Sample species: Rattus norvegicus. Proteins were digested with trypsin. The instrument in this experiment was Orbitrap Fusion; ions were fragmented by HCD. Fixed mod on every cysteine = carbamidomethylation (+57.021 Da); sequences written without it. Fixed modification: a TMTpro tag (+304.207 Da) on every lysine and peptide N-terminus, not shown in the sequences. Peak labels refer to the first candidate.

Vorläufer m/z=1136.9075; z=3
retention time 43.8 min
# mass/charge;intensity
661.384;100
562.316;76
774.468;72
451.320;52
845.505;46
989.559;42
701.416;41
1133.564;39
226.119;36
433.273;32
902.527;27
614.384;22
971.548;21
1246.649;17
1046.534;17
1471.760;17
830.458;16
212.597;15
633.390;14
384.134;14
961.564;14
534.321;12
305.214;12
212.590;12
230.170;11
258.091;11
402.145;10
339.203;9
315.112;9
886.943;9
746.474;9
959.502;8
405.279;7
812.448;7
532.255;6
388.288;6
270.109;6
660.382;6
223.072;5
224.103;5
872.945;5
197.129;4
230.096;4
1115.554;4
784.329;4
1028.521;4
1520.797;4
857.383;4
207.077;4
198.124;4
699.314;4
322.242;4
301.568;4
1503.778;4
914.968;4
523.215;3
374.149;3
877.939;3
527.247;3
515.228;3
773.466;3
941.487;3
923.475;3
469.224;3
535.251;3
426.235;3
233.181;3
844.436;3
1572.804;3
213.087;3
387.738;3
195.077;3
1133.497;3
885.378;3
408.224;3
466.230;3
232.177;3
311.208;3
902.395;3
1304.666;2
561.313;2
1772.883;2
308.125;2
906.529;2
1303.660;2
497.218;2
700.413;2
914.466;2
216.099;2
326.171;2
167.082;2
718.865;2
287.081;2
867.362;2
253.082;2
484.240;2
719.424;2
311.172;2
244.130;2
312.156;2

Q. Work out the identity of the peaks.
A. PQ-CO internal 198.124, AGS internal 216.099, PQ internal 226.119, PC-CO internal 230.096, PC internal 258.091, tag ion 305.214, PCG internal 315.112, PQI internal 339.203, GSPC internal 402.145, a1 405.279, PQIS internal 426.235, b1 433.273, y1 451.320, PCGSL internal 515.228, a2 534.321, b2 562.316, y2 614.384, a3 633.390, b3 661.384, y3 701.416, a4 746.474, b4 774.468, y4-H2O 812.448, y4 830.458, b5 845.505, b6 902.527, y5-H2O 941.487, y5 959.502, a7 961.564, b7-H2O 971.548, b7 989.559, y6-H2O 1028.521, y6 1046.534, y7-H2O 1115.554, y7 1133.564, b9 1246.649, b10 1303.660, b10 isotope 1304.666, y10 1471.760, b12 1503.778, y11 1572.804, b15-CH4SO 1772.883

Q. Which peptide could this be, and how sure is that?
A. QEVIAGSPCGSLM(ox)EGTPQISSEESYK 0.90